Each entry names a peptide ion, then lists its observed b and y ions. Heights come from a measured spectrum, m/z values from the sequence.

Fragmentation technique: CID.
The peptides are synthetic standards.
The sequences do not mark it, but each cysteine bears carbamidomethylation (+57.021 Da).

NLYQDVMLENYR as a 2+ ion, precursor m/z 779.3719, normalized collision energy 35
	228.134:2% b2
	338.182:12% y2
	391.198:32% b3
	452.225:37% y3
	519.256:10% b4
	520.247:5% y8++
	581.268:67% y4
	584.277:1% y9++
	634.283:18% b5
	665.808:86% y10++
	694.352:63% y5
	722.350:10% y11++
	733.352:44% b6
	825.392:100% y6
	864.392:23% b7
	924.461:26% y7
	977.476:22% b8
	1039.488:54% y8
	1106.519:20% b9
	1167.546:64% y9
	1220.562:10% b10
	1330.610:44% y10
	1383.625:10% b11

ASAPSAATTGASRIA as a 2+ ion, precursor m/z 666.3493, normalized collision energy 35
	203.139:2% y2
	327.166:3% b4
	359.240:7% y3
	414.198:3% b5
	446.272:13% y4
	459.754:1% y10++
	485.235:6% b6
	503.270:4% y11++
	517.309:7% y5
	551.796:88% y12++
	556.273:31% b7
	565.283:47% b13++
	574.331:18% y6
	587.315:34% y13++
	621.826:100% b14++
	630.831:7% y14++
	657.320:32% b8
	675.378:14% y7
	758.368:7% b9
	776.426:21% y8
	815.389:3% b10
	847.463:21% y9
	886.427:5% b11
	918.500:5% y10
	973.458:4% b12
	1005.532:3% y11
	1102.585:10% y12
	1129.560:17% b13

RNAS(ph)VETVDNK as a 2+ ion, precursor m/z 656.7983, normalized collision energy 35
	261.156:3% y2
	376.183:2% y3
	576.299:2% y5
	608.255:100% b5
	705.341:1% y6
	1052.441:4% b9

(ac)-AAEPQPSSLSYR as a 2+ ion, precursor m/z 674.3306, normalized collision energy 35
	314.135:7% b3
	338.182:2% y2
	425.214:5% y3
	517.767:100% y9++
	538.298:2% y4
	539.246:3% b5
	582.288:7% y10++
	617.807:9% y11++
	625.330:2% y5
	723.331:1% b7
	809.415:27% y7
	810.363:8% b8
	923.447:1% b9
	937.474:1% y8
	1010.479:1% b10
	1034.526:34% y9

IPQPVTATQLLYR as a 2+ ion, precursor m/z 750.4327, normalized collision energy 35
	338.182:5% y2
	339.203:10% b3
	436.255:1% b4
	451.266:4% y3
	483.274:2% y8++
	535.324:4% b5
	564.350:4% y4
	581.335:11% y10++
	636.372:62% b6
	645.364:7% y11++
	692.409:10% y5
	693.891:48% y12++
	707.409:3% b7
	793.457:15% y6
	864.494:14% y7
	936.515:2% b9
	965.541:26% y8
	1049.599:2% b10
	1064.610:6% y9
	1161.663:100% y10
	1162.683:46% b11
	1289.721:11% y11

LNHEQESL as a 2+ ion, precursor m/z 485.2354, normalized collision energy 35
	219.134:18% y2
	228.134:1% b2
	311.651:2% b5++
	348.177:4% y3
	365.193:3% b3
	371.672:2% y6++
	376.172:5% b6++
	419.688:50% b7++
	428.693:7% y7++
	476.235:100% y4
	494.236:4% b4
	605.278:2% y5
	622.294:13% b5
	742.337:2% y6
	751.337:36% b6
	838.369:23% b7
	856.380:3% y7

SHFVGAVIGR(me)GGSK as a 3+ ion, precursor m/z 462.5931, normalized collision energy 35
	225.098:22% b2
	344.709:3% y7++
	372.167:8% b3
	394.243:2% y8++
	471.235:1% b4
	507.806:21% y11++
	575.326:6% y6
	581.341:100% y12++
	599.294:3% b6
	620.333:2% b13++
	688.410:5% y7
	698.362:3% b7
	787.478:1% y8
	915.537:1% y10

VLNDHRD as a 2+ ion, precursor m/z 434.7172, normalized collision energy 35
	134.045:2% y1
	213.160:31% b2
	271.620:2% y4++
	290.146:9% y2
	327.203:6% b3
	328.641:68% y5++
	368.198:16% b6++
	385.183:71% y6++
	427.205:32% y3
	442.230:3% b4
	542.232:18% y4
	579.289:6% b5
	656.275:100% y5
	735.390:4% b6
	769.359:7% y6

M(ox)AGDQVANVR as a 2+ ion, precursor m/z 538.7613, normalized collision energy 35
	175.119:9% y1
	219.080:23% b2
	274.187:22% y2
	276.101:6% b3
	388.230:40% y3
	391.128:28% b4
	429.725:2% y8++
	459.267:100% y4
	519.187:18% b5
	558.336:51% y5
	618.255:31% b6
	686.394:41% y6
	689.292:16% b7
	801.421:23% y7
	803.335:9% b8
	858.443:84% y8
	902.404:12% b9
	929.480:8% y9